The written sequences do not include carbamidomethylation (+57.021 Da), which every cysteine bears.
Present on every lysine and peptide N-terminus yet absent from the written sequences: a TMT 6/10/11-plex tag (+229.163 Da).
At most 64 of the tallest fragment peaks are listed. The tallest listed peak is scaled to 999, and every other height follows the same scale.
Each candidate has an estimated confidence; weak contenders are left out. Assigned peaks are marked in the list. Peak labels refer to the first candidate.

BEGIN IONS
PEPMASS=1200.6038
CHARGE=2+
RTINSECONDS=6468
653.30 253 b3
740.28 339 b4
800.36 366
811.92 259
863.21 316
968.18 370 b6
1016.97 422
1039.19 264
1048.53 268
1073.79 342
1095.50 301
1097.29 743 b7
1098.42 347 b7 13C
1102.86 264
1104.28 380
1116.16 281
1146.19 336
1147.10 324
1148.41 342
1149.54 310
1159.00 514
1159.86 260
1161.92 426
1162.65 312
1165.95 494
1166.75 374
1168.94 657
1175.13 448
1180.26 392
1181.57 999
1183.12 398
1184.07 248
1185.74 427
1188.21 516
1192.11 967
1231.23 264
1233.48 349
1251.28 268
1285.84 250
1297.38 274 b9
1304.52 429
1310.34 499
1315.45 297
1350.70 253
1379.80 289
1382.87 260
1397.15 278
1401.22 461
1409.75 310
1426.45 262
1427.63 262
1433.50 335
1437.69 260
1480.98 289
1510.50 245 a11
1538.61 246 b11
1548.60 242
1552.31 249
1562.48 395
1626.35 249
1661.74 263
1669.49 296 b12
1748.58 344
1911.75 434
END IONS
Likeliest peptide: EMYSVEEAEQLMTLISAAR (strong, 90%)
Chemical formula: C100[13C]4H171N24[15N]O35S2
Calculated mass: 2399.1915 Da
Precursor error: +0.6 ppm
Share of listed intensity explained: 13%
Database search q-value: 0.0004
Protein's organism: Mus musculus
Order not fixed by the main ion series: E1-Y3, V5-E6, A8-E9, Q10-L11, T13-R19

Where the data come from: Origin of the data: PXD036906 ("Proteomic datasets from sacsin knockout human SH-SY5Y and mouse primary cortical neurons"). The sample was sourced from Mus musculus. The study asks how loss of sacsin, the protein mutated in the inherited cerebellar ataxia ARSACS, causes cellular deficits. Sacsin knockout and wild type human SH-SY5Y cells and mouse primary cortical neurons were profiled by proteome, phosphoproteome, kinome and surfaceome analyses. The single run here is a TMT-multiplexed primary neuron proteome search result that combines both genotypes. Protease: trypsin. Fragmented using CID. Expect fragment mass errors of up to 0.5 m/z.